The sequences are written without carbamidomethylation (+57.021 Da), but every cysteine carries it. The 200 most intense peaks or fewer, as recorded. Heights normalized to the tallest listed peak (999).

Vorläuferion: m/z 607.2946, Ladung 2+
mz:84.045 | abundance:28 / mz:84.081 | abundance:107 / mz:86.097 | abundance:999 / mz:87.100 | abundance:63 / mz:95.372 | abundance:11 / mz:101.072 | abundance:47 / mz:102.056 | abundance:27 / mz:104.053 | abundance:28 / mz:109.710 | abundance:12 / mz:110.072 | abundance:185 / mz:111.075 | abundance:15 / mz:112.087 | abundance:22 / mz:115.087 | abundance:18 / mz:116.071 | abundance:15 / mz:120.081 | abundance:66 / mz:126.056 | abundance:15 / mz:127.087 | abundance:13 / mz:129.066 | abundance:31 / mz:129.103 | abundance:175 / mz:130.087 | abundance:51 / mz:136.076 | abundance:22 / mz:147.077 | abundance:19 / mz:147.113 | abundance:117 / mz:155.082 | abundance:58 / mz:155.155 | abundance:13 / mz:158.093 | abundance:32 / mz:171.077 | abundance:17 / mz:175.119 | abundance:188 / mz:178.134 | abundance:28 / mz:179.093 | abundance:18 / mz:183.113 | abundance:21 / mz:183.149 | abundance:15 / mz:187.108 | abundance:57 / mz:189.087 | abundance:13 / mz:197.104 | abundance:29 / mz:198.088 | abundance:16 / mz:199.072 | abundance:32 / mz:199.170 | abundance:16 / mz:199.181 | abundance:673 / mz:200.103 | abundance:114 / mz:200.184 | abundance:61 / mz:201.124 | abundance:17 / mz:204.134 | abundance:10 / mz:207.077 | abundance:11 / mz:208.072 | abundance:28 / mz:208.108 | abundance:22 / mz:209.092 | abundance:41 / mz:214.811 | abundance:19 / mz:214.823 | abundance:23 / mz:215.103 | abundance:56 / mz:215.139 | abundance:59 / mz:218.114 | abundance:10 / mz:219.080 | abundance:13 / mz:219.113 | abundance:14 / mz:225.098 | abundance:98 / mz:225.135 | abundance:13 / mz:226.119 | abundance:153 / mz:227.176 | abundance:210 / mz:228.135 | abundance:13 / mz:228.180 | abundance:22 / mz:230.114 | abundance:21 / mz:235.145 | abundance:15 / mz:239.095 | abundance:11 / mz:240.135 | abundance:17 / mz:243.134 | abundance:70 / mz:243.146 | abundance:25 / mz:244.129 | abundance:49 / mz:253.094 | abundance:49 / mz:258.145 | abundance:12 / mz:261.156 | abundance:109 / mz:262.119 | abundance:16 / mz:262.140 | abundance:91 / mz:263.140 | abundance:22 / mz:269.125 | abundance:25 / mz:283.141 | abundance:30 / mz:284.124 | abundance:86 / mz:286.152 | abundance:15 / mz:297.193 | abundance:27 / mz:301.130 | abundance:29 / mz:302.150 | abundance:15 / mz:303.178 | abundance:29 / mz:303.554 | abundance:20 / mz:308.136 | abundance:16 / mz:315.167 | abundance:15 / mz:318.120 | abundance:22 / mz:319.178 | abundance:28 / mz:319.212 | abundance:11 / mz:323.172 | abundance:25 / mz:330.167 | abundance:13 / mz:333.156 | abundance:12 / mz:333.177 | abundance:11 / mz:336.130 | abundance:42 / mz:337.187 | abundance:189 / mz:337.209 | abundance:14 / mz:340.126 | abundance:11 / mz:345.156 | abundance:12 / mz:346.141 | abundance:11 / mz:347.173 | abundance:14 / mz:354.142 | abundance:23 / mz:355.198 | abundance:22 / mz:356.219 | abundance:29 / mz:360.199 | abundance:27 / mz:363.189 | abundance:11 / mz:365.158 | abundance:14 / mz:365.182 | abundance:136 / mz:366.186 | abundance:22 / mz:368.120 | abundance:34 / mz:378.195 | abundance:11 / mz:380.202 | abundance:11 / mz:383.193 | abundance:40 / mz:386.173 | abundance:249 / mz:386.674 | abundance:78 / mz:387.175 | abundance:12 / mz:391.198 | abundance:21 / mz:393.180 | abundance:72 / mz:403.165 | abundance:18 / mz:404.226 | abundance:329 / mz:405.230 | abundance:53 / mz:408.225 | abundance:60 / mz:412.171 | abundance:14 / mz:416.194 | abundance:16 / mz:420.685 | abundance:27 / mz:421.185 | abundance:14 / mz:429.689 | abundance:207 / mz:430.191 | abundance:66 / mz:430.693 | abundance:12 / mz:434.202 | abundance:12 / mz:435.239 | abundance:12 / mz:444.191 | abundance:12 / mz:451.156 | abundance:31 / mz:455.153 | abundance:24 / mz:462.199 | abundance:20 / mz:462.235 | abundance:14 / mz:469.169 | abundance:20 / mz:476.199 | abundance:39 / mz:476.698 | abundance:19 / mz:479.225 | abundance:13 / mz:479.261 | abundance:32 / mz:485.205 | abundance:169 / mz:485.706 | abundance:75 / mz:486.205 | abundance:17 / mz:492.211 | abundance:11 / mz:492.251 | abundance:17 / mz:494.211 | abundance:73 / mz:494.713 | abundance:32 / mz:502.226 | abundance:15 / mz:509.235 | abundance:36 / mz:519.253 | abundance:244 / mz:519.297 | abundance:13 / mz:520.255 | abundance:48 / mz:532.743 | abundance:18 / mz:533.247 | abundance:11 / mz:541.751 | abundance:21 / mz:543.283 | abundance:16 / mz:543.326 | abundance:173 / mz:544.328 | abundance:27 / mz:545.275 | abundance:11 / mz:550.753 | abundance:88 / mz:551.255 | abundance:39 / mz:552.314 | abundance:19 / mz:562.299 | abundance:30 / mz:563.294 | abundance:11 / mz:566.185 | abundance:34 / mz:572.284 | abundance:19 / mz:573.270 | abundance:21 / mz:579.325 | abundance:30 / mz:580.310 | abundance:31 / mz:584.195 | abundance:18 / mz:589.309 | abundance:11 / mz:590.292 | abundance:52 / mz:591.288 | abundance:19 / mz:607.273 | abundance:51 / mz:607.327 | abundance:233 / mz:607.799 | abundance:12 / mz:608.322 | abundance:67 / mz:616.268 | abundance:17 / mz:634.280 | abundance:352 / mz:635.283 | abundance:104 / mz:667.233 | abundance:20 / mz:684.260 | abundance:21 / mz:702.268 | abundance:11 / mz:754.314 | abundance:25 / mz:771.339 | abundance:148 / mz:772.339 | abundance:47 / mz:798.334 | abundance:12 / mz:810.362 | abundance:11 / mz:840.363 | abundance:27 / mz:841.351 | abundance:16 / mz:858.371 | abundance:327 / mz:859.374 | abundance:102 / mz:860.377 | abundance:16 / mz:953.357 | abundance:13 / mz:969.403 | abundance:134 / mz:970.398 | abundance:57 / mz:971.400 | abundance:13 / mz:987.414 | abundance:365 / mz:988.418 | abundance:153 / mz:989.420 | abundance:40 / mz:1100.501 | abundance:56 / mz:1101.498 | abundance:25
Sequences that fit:
  IIESHDDTQR 0.99
Mods: none
Backbone bonds with an ion: 9 of 9
Organism: Staphylococcus aureus
Observed mass: 1212.575 Da
Order not shown by the fragments: none
Assignments: imm. E-H2O 84.045; imm. L/I 86.097; imm. L/I+i 87.100; imm. Q 101.072; imm. E 102.056; imm. H 110.072; imm. H+i 111.075; imm. R-NH3 112.087; y1-NH3 158.093; y1 175.119; internal SH-CO 197.104; a2 199.181; a2+i 200.184; internal IE-CO 215.139; internal SH 225.098; b2 227.176; b2+i 228.180; internal TQ 230.114; internal IE 243.134; internal HD 253.094; y2-NH3 286.152; y2 303.178; internal IES 330.167; internal ESH-H2O 336.130; internal SHD 340.126; internal ESH 354.142; b3 356.219; internal HDD 368.120; y6²⁺ 386.173; y6²⁺+i 386.674; y6²⁺+2i 387.175; y3 404.226; y3+i 405.230; y7-H2O²⁺ 420.685; y7-H2O²⁺+i 421.185; y7²⁺ 429.689; y7²⁺+i 430.191; y7²⁺+2i 430.693; internal SHDD 455.153; internal ESHD 469.169; y8-H2O²⁺ 485.205; y8-H2O²⁺+i 485.706; y8-H2O²⁺+2i 486.205; y8²⁺ 494.211; y8²⁺+i 494.713; y4-NH3 502.226; y4 519.253; y4+i 520.255; y9-H2O²⁺ 541.751; y9²⁺ 550.753; y9²⁺+i 551.255; a5 552.314; b5-H2O 562.299; b5 580.310; y5-H2O 616.268; y5 634.280; y5+i 635.283; y6-NH3 754.314; y6 771.339; y6+i 772.339; b7 810.362; y7-H2O 840.363; y7-NH3 841.351; y7 858.371; y7+i 859.374; y7+2i 860.377; y8-H2O 969.403; y8-H2O+i 970.398; y8-H2O+2i 971.400; y8 987.414; y8+i 988.418; y8+2i 989.420; y9 1100.501; y9+i 1101.498

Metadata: Source species: Staphylococcus aureus. The study asks how a phage-resistant clinical Staphylococcus aureus strain of sequence type 239 responds to infection with a Herelleviridae phage. Exponential cultures were either infected with phage vB_SauM-515A1 at MOI 10 or left uninfected for 30 min, in three biological replicates, and analysed by proteomics alongside transcriptomics. Sample details: strain: SA191REV (sequence type 239); material: cells; medium: LB. Proteolysis was carried out with trypsin. Spectra were acquired on Q Exactive HF.